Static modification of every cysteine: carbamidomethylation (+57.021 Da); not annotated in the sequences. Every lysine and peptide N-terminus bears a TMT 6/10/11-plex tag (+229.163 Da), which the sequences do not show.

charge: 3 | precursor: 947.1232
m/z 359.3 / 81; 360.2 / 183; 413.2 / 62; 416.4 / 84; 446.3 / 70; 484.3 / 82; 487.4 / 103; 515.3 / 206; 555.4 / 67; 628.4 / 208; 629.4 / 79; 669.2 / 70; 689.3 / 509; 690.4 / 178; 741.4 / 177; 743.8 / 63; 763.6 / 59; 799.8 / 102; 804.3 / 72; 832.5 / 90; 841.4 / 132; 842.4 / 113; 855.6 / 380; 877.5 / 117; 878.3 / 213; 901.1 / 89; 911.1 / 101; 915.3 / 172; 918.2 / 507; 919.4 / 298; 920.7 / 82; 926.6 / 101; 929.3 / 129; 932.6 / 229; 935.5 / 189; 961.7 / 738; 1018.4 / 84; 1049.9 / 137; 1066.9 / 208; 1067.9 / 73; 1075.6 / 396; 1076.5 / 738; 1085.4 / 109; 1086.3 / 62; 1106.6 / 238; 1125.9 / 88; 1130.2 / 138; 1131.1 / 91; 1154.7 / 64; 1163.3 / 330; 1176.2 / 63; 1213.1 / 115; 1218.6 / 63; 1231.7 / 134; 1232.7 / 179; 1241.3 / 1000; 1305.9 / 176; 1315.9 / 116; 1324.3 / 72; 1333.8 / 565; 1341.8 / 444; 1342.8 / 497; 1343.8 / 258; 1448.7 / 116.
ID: not identified

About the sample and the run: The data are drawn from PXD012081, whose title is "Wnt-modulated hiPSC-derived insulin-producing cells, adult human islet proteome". The sample is from Homo sapiens. Conditions of this sample: run type: fraction series; material: hiPSC-derived pancreatic endocrine cells and adult pancreatic islets (mixed in TMT pool); extract: basic pH reversed-phase peptide fraction. Digestion: trypsin. Acquired on Orbitrap Fusion with CID. Fragment tolerance: 0.5 m/z.